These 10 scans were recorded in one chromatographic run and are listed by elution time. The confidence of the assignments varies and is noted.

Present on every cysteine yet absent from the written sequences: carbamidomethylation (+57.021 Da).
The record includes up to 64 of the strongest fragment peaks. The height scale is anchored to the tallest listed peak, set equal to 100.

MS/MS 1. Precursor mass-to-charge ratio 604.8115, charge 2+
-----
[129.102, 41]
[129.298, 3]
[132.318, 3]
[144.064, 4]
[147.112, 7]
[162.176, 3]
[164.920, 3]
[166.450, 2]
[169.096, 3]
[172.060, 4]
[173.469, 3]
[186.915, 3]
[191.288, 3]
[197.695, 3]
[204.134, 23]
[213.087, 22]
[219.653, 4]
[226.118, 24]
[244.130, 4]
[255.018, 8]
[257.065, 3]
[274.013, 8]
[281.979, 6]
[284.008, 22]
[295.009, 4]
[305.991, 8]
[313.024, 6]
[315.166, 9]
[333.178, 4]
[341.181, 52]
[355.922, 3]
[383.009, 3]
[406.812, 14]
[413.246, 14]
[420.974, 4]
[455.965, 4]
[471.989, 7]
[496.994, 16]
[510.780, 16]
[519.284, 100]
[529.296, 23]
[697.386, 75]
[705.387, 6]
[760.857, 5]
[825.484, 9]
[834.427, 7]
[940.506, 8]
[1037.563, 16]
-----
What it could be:
1. [Acetyl]-EPDKPAPVEGK	confident
Protein match: Reticulon-1 (RTN1, Q16799)
Interpreted peaks:
- 129.10: y1-H2O
- 144.06: a1
- 147.11: y1
- 169.10: PA internal
- 172.06: b1
- 204.13: y2
- 213.09: PD internal
- 244.13: DK internal
- 315.17: y3-H2O
- 333.18: y3
- 341.18: PDK internal
- 413.25: y8^2+
- 519.28: y10^2+
- 529.30: y5
- 697.39: y7
- 825.48: y8
- 940.51: y9
- 1037.56: y10

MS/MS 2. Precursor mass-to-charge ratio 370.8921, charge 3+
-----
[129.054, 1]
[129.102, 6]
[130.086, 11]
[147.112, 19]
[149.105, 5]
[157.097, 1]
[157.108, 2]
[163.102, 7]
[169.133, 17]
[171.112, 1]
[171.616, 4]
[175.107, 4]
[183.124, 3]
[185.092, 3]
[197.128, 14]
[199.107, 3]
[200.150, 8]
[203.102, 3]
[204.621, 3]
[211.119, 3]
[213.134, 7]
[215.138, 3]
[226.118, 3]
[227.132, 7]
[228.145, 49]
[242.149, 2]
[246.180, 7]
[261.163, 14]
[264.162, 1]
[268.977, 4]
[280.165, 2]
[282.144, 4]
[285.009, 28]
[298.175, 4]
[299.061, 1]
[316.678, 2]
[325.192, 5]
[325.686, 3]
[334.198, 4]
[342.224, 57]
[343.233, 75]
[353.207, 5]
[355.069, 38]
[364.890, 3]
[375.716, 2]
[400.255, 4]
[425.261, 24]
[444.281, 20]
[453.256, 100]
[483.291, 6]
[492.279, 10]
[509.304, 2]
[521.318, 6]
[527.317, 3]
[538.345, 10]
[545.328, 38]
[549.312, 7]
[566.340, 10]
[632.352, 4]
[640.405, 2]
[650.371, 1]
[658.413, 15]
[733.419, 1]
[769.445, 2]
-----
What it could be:
1. RAPQITTPVK	confident
Protein match: Reticulon-1 (RTN1, Q16799)
Interpreted peaks:
- 129.10: y1-H2O
- 130.09: y1-NH3
- 147.11: y1
- 163.10: b3^2+
- 169.13: PV-CO internal
- 171.11: TP-CO internal
- 175.11: TT-CO internal
- 185.09: TT-H2O internal
- 197.13: PV internal
- 199.11: TP internal
- 200.15: a2
- 203.10: TT internal
- 211.12: b2-NH3
- 215.14: IT internal
- 226.12: PQ internal
- 227.13: b4^2+
- 228.15: b2
- 242.15: QI internal
- 246.18: y2
- 264.16: y5-H2O^2+
- 280.17: TPV-H2O internal
- 298.18: TPV internal
- 325.69: b6-NH3^2+
- 334.20: b6^2+
- 343.23: y3
- 364.89: precursor-H2O^3+
- 375.72: b7-H2O^2+
- 425.26: a4
- 444.28: y4
- 453.26: b4
- 527.32: y5-H2O
- 538.35: a5
- 545.33: y5
- 549.31: b5-NH3
- 566.34: b5
- 640.41: y6-H2O
- 658.41: y6
- 769.45: y7-NH3

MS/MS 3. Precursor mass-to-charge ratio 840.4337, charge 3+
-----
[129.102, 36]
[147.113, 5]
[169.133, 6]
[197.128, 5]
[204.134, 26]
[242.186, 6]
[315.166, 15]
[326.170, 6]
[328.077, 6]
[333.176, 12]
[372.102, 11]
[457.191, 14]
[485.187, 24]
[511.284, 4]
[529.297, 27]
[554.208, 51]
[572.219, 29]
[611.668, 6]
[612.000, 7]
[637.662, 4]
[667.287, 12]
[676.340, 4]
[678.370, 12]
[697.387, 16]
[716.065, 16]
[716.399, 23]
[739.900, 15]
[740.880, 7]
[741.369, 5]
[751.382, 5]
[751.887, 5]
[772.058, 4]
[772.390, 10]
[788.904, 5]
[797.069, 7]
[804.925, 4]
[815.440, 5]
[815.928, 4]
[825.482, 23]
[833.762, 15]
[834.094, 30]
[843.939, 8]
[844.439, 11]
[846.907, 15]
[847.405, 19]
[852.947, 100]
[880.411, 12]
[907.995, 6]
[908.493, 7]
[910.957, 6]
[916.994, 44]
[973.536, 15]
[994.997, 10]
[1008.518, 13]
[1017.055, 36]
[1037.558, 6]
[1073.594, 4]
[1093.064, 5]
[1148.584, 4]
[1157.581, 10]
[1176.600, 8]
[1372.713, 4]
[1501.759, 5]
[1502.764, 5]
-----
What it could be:
1. [Acetyl]-DTDISIKPEGVREPDKPAPVEGK	confident
Protein match: Reticulon-1 (RTN1, Q16799)
Interpreted peaks:
- 129.10: y1-H2O
- 147.11: y1
- 169.13: PV-CO internal
- 197.13: PV internal
- 204.13: y2
- 242.19: IK internal
- 315.17: y3-H2O
- 326.17: PVE internal
- 333.18: y3
- 511.28: y5-H2O
- 529.30: y5
- 697.39: y7
- 716.07: y20^3+
- 716.40: y20^3+ isotope
- 739.90: y14^2+
- 825.48: y8
- 843.94: y16-H2O^2+
- 844.44: y16-NH3^2+
- 852.95: y16^2+
- 908.00: y17-H2O^2+
- 908.49: y17-H2O^2+ isotope
- 916.99: y17^2+
- 973.54: y18^2+
- 1017.06: y19^2+
- 1037.56: y10
- 1073.59: y20^2+
- 1148.58: y11-H2O

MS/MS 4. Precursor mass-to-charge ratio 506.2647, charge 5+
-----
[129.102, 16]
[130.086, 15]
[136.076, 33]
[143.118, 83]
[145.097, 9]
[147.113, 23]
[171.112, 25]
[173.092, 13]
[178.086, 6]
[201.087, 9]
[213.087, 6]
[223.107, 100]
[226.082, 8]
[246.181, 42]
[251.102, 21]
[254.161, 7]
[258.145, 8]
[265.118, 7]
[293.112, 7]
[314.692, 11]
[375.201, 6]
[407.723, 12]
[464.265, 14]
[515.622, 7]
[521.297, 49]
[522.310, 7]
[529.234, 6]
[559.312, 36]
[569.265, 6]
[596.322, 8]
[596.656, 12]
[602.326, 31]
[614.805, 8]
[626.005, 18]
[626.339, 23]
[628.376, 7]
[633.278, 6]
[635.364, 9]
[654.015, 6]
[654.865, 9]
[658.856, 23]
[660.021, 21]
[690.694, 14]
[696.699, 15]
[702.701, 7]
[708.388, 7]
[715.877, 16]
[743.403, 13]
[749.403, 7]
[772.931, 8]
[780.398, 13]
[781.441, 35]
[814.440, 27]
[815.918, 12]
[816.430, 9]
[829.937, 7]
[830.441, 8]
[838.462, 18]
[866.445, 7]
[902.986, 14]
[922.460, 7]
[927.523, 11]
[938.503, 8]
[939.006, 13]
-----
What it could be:
1. GLSYETAENPRPVGQLADRPEVK with an M+1 precursor	fairly confident
Protein match: Reticulon-1 (RTN1, Q16799)
Interpreted peaks:
- 129.10: y1-H2O
- 130.09: y1-NH3
- 136.08: imm Y
- 143.12: a2
- 145.10: TA-CO internal
- 147.11: y1
- 171.11: b2
- 173.09: TA internal
- 201.09: AE internal
- 223.11: SY-CO internal
- 246.18: y2
- 251.10: SY internal
- 254.16: PR internal
- 258.15: b3
- 265.12: YE-CO internal
- 293.11: YE internal
- 314.69: y5^2+
- 407.72: y7^2+
- 464.27: y8^2+
- 521.30: y14^3+
- 559.31: y15^3+
- 602.33: y16^3+
- 626.01: y17^3+
- 626.34: y17^3+ isotope
- 628.38: y5
- 635.36: PRPVGQ internal
- 654.87: y12^2+
- 702.70: y19^3+
- 743.40: y6
- 772.93: y14-NH3^2+
- 781.44: y14^2+
- 814.44: y7
- 838.46: y15^2+
- 902.99: y16^2+
- 927.52: y8
- 938.50: y17^2+
- 939.01: y17^2+ isotope

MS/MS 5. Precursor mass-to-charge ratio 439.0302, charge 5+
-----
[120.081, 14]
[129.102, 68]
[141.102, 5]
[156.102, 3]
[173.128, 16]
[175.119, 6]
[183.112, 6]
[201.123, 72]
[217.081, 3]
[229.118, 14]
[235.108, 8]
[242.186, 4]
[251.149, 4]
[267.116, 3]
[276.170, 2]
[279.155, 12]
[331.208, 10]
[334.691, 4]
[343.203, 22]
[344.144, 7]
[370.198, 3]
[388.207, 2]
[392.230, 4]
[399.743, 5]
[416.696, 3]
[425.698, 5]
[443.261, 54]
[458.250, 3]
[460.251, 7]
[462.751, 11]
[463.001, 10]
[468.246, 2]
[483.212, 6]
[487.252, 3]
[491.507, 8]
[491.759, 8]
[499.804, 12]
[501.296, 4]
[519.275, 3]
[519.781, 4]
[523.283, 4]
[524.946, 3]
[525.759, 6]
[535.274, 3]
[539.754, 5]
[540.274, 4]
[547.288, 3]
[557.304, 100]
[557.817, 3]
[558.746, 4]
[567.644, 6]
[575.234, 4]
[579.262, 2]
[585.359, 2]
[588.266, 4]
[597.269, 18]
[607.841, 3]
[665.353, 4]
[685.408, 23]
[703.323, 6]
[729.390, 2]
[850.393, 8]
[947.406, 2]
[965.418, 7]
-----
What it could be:
1. DLDFKN[Deamidated]KDTDISIKPEGVR	confident
Protein match: Reticulon-1 (RTN1, Q16799)
Interpreted peaks:
- 120.08: imm F
- 175.12: y1
- 201.12: a2
- 217.08: DT internal
- 229.12: b2
- 242.19: IK internal
- 276.17: FK internal
- 279.16: y5^2+
- 331.21: y3
- 334.69: y6-NH3^2+
- 343.20: y6^2+
- 344.14: b3
- 399.74: y7^2+
- 443.26: y8^2+
- 460.25: y4
- 487.25: KN[Deamidated]KD internal
- 499.80: y9^2+
- 524.95: y14^3+
- 539.75: b9^2+
- 540.27: y5-NH3
- 557.30: y5
- 567.64: y15^3+
- 588.27: b10-H2O^2+
- 597.27: b10^2+
- 607.84: y11^2+
- 665.35: y12^2+

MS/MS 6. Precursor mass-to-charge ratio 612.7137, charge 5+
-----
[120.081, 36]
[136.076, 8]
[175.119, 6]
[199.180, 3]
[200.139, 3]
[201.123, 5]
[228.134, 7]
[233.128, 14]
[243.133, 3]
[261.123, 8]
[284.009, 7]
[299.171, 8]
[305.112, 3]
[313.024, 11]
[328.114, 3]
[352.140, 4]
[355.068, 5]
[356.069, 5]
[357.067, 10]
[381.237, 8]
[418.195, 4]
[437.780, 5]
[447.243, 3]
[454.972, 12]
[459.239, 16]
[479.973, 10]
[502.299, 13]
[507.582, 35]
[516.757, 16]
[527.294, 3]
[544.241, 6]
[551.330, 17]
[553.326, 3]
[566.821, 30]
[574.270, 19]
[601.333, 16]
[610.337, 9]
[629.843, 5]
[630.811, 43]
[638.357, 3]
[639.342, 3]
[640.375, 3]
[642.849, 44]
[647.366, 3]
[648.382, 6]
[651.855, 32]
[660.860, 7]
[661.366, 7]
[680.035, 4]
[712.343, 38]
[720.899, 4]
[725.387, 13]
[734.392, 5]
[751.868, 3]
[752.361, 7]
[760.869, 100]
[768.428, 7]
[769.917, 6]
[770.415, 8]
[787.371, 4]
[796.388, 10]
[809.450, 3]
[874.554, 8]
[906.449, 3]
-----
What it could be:
1. [Acetyl]-IIKDHLLEESTFAPYIDDLSEEQRR	fairly confident
Protein match: Reticulon-1 (RTN1, Q16799)
Interpreted peaks:
- 120.08: imm F
- 136.08: imm Y
- 175.12: y1
- 201.12: LS internal
- 233.13: PY-CO internal
- 243.13: LE internal
- 261.12: PY internal
- 459.24: y7^2+
- 507.58: y12^3+
- 516.76: y8^2+
- 574.27: y9^2+
- 630.81: y10^2+
- 712.34: y11^2+
- 751.87: y12-H2O^2+
- 752.36: y12-NH3^2+
- 760.87: y12^2+
- 787.37: y6-NH3
- 796.39: y13^2+

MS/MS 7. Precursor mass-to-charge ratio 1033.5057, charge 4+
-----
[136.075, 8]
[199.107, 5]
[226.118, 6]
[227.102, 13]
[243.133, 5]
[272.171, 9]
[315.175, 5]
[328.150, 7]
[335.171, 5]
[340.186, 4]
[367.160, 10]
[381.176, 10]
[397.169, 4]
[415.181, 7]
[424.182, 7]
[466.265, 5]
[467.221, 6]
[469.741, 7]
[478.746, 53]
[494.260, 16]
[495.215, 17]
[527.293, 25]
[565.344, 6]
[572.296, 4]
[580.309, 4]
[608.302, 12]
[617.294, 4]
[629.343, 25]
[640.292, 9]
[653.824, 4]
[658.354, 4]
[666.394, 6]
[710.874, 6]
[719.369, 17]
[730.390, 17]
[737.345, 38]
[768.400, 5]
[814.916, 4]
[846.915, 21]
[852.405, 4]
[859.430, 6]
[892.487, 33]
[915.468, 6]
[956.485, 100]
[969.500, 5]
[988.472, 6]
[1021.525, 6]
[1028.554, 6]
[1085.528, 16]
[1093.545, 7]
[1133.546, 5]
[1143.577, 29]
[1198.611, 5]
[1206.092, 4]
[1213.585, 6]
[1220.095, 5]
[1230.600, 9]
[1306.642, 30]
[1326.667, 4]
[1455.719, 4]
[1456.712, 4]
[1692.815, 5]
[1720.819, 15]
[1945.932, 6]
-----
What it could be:
1. RGLAEPGSFLDYPSTEPQPGPELPPGDGALEPETPM[Oxidation]LPR	fairly confident
Protein match: Reticulon-1 (RTN1, Q16799)
Interpreted peaks:
- 136.08: imm Y
- 199.11: TP internal
- 226.12: PQ internal
- 227.10: EP internal
- 243.13: EL internal
- 272.17: y2
- 315.18: y5^2+
- 328.15: TEP internal
- 340.19: PEL internal
- 367.16: PPGD internal
- 381.18: PGPE internal
- 415.18: PSTE internal
- 424.18: PPGDG internal
- 469.74: y8-H2O^2+
- 478.75: y8^2+
- 494.26: PGPEL internal
- 527.29: b5
- 565.34: y5-CH4SO
- 572.30: b11^2+
- 617.29: PGSFLD internal
- 629.34: y5
- 640.29: PSTEPQ internal
- 653.82: b12^2+
- 666.39: y6-CH4SO
- 730.39: y6
- 768.40: b8
- 814.92: y16-CH4SO^2+
- 846.92: y16^2+
- 852.41: b16-NH3^2+
- 859.43: y7
- 892.49: y8-CH4SO
- 915.47: b9
- 956.49: y8
- 1021.53: y9-CH4SO
- 1028.55: b10
- 1085.53: y9
- 1093.55: y21^2+
- 1143.58: b11
- 1198.61: y10
- 1206.09: y23^2+
- 1220.10: b23^2+
- 1306.64: b12
- 1326.67: y12
- 1692.82: y16
- 1720.82: b16
- 1945.93: b18

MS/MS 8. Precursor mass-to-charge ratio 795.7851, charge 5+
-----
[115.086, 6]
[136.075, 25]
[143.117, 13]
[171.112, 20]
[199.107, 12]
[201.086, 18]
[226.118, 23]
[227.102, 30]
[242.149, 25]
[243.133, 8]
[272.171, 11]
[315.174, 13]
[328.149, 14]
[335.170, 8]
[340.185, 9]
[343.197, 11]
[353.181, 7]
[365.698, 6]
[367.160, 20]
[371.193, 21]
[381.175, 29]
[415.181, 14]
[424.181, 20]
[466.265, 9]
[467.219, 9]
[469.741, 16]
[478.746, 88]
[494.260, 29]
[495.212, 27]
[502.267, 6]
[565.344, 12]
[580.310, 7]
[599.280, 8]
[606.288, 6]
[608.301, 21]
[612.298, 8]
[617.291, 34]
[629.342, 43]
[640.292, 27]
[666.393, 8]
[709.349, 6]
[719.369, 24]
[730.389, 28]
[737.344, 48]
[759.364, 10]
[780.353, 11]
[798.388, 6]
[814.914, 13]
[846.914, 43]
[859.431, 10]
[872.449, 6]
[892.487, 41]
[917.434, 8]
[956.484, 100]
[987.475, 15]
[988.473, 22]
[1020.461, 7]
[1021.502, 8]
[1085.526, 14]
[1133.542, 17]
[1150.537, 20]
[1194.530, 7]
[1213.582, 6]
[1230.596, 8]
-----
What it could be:
1. GLAEPGSFLDYPSTEPQPGPELPPGDGALEPETPM[Oxidation]LPR	fairly confident
Protein match: Reticulon-1 (RTN1, Q16799)
Interpreted peaks:
- 136.08: imm Y
- 143.12: a2
- 171.11: b2
- 199.11: TP internal
- 201.09: AE internal
- 226.12: PQ internal
- 227.10: EP internal
- 242.15: b3
- 243.13: EL internal
- 272.17: y2
- 315.17: y5^2+
- 328.15: TEP internal
- 340.19: PEL internal
- 343.20: a4
- 353.18: b4-H2O
- 365.70: y6^2+
- 367.16: PPGD internal
- 371.19: b4
- 381.18: PGPE internal
- 415.18: PSTE internal
- 424.18: PPGDG internal
- 469.74: y8-H2O^2+
- 478.75: y8^2+
- 494.26: PGPEL internal
- 502.27: PGSFL internal
- 565.34: y5-CH4SO
- 606.29: PQPGPE internal
- 612.30: b7
- 617.29: PGSFLD internal
- 629.34: y5
- 640.29: PSTEPQ internal
- 666.39: y6-CH4SO
- 730.39: y6
- 759.36: b8
- 798.39: y15^2+
- 814.91: y16-CH4SO^2+
- 846.91: y16^2+
- 859.43: y7
- 872.45: b9
- 892.49: y8-CH4SO
- 956.48: y8
- 987.48: b10
- 1085.53: y9
- 1150.54: b11

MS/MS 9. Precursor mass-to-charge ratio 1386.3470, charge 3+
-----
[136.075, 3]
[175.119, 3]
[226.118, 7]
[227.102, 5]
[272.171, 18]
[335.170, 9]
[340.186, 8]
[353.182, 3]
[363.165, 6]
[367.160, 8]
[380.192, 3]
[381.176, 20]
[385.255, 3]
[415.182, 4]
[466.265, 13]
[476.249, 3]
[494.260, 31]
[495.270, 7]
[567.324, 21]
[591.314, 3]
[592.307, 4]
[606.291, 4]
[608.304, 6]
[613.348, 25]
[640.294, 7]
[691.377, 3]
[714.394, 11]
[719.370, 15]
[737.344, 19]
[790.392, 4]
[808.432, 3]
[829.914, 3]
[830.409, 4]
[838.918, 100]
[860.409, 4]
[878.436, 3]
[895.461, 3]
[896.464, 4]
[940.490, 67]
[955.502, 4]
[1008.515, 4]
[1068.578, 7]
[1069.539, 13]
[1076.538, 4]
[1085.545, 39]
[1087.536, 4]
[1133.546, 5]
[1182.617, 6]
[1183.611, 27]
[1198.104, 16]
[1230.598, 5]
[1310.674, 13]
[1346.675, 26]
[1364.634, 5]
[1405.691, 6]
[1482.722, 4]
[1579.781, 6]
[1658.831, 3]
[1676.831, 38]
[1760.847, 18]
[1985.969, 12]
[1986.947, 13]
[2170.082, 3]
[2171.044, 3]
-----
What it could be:
1. [Acetyl]-RGLAEPGSFLDYPSTEPQPGPELPPGDGALEPETPMLPR	fairly confident
Protein match: Reticulon-1 (RTN1, Q16799)
Interpreted peaks:
- 136.08: imm Y
- 175.12: y1
- 226.12: PQ internal
- 227.10: EP internal
- 272.17: y2
- 340.19: PEL internal
- 367.16: PPGD internal
- 380.19: PQPG internal
- 381.18: PGPE internal
- 385.26: y3
- 415.18: PSTE internal
- 494.26: PGPEL internal
- 591.31: PGPELP internal
- 606.29: PQPGPE internal
- 613.35: y5
- 640.29: PSTEPQ internal
- 714.39: y6
- 790.39: y15^2+
- 829.91: y16-H2O^2+
- 830.41: y16-NH3^2+
- 838.92: y16^2+
- 895.46: y17^2+
- 940.49: y8
- 1008.52: y19^2+
- 1069.54: y9
- 1076.54: y21-H2O^2+
- 1085.55: y21^2+
- 1182.62: y10
- 1198.10: y23^2+
- 1310.67: y12
- 1482.72: y14
- 1579.78: y15
- 1658.83: y16-H2O
- 1676.83: y16
- 2170.08: y21

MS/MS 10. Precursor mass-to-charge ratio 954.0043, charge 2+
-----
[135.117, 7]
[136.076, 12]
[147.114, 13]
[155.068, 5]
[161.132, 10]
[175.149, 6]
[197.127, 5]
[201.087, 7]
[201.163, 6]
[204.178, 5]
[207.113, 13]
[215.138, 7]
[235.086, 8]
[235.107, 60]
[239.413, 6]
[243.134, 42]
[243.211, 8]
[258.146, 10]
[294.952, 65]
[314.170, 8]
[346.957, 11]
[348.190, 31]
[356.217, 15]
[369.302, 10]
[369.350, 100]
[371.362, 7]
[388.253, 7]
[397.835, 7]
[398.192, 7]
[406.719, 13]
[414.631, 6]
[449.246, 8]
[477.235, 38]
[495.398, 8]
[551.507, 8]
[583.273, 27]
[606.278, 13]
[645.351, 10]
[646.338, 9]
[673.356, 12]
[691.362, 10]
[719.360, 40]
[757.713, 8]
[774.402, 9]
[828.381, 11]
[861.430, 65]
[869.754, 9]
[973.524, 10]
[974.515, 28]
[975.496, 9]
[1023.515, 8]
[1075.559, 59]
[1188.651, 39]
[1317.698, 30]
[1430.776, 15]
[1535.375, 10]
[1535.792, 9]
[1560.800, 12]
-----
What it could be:
1. AYLELEITLSQEQ[Deamidated]IQK	tentative
2. AYLELEITLSQ[Deamidated]EQIQK	tentative
3. AYLELEITLSQEQIQ[Deamidated]K	doubtful
The peaks do not settle the modification site.
Protein match: Reticulon-1 (RTN1, Q16799)
Interpreted peaks, assuming the first:
- 136.08: imm Y
- 147.11: y1
- 197.13: IT-H2O internal
- 207.11: a2
- 215.14: IT internal
- 235.11: b2
- 243.13: LE internal
- 258.15: y2-NH3
- 348.19: b3
- 356.22: LEL internal
- 388.25: y3
- 477.24: b4
- 646.34: y5
- 691.36: a6
- 719.36: b6
- 774.40: y6
- 861.43: y7
- 974.52: y8
- 1075.56: y9
- 1188.65: y10
- 1317.70: y11
- 1430.78: y12

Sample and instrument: The sample was taken from Homo sapiens. Digested with trypsin. Fragmented using HCD.